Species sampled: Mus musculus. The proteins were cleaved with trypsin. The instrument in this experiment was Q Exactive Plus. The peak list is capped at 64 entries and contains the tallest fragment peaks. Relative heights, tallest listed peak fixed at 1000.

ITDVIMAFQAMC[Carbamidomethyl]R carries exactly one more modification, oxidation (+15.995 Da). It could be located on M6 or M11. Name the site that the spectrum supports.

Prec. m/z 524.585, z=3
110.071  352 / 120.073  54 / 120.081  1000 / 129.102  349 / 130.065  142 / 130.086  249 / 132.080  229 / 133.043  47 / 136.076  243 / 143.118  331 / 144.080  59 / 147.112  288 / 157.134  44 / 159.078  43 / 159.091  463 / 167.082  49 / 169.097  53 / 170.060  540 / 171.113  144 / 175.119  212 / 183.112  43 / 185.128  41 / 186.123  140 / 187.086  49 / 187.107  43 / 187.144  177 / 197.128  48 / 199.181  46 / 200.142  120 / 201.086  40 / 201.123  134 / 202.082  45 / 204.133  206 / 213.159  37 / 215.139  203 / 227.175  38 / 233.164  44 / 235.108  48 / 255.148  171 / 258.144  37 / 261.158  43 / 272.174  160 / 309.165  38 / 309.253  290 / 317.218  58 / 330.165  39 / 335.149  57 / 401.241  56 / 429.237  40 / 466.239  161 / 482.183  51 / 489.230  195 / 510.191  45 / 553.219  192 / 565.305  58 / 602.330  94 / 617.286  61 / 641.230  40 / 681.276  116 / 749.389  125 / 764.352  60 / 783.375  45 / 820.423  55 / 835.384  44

The ions y3 at 482.183, y4 at 553.219 and y5 at 681.276 fit M11 and not M6. With the modification at M11, the peptide reads ITDVIMAFQAM[Oxidation]C[Carbamidomethyl]R.

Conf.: confident
Peaks accounted for: 120.081 immonium F, 133.043 immonium C(cam), 175.119 y1, 187.144 a2, 197.128 b2-H2O, 215.139 b2, 330.165 b3, 335.149 y2, 401.241 a4, 429.237 b4, 482.183 y3, 553.219 y4, 617.286 y5-CH4SO, 681.276 y5, 764.352 y6-CH4SO, 835.384 y7-CH4SO